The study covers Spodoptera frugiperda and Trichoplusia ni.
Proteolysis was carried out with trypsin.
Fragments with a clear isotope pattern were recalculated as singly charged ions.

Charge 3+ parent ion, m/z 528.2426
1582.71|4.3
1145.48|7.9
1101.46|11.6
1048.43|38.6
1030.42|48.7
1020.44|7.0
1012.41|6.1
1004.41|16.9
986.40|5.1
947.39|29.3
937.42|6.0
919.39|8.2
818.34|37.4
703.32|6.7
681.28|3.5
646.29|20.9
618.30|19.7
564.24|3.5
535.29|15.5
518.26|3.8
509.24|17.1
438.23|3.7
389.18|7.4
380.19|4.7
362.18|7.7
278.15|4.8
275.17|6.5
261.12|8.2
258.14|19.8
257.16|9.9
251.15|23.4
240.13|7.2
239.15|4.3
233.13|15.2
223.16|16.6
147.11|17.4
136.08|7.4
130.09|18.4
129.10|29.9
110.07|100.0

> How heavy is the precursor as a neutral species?
It is 1581.706 Da, since (m/z − 1.00728) × 3 gives that value.

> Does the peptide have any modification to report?
No reportable modification.

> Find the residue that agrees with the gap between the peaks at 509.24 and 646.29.
A difference of 137.05 is observed; it matches histidine (H), residue mass 137.06.

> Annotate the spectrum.
110.07  H immonium
1030.42  b9-H2O
1048.43  b9
818.34  b7
129.10  y1-H2O
947.39  b8
251.15  b2
646.29  b5
258.14  y2-NH3
618.30  a5
130.09  y1-NH3
147.11  y1
509.24  b4
223.16  a2
535.29  y4
233.13  int(PY-CO)
257.16  y2-H2O
919.39  a8
261.12  int(PY)
1145.48  b10
362.18  b3-H2O
389.18  int(PYQ)
136.08  Y immonium
1020.44  a9
703.32  b6
275.17  y2
937.42  y8
380.19  b3
1582.71  p
518.26  y4-NH3
438.23  y3
564.24  b10-H2O++

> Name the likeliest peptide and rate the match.
HLEEHGDETPYQK
Certainty: confident

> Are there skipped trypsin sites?
No missed sites.

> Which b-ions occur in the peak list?
b2, b3, b4, b5, b6, b7, b8, b9 and b10.

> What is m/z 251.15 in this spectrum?
m/z 251.15, ion b2, the first 2 residues (HL), charge 1+.

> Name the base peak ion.
m/z: 110.07 | Ion: H immonium | Description: the immonium ion of histidine